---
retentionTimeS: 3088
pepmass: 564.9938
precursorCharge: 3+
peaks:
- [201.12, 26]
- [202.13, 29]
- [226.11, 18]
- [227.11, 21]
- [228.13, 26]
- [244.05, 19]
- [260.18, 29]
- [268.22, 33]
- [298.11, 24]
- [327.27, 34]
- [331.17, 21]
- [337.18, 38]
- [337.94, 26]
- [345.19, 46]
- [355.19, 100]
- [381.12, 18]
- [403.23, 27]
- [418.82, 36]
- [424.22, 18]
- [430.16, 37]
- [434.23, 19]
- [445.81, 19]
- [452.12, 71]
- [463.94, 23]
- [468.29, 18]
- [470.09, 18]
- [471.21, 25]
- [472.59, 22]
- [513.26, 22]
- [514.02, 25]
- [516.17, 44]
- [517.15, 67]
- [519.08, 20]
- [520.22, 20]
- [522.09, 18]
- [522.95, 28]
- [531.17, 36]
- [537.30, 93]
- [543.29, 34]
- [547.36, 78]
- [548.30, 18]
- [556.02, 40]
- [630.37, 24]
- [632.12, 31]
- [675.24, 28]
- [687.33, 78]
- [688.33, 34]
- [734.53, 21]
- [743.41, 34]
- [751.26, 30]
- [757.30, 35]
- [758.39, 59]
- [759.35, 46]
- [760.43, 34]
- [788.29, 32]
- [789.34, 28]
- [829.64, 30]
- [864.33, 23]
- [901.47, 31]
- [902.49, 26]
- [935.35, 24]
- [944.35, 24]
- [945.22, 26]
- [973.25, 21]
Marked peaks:
260.18 y2
430.16 y4
517.15 y5
630.37 y6
687.33 y7
758.39 y8
202.13 b2
751.26 b7
864.33 b8
935.35 b9
468.29 b9++
632.12 b13++
298.11 b3-NH3
688.33 y7 M+1
Assignment: SNIGHLELAAGISGLIK
Match confidence: very strong, 99%
Formula: C75H129N21O23
Calculated mass: 1691.9570 Da
Precursor error: +1.5 ppm
Matched intensity: 24%
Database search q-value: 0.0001
Organism: Bacillus subtilis
Measured neutral mass: 1691.960 Da

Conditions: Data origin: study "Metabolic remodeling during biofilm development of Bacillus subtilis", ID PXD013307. Sample: Bacillus subtilis subsp. subtilis NCIB 3610 = ATCC 6051 = DSM 10. Conditions of this sample: strain: NCIB 3610; material: pellicle biofilm cells; time: 32 h. The digesting enzyme was trypsin. The fragments were produced by HCD. Fragment m/z values are accurate only to about 0.5.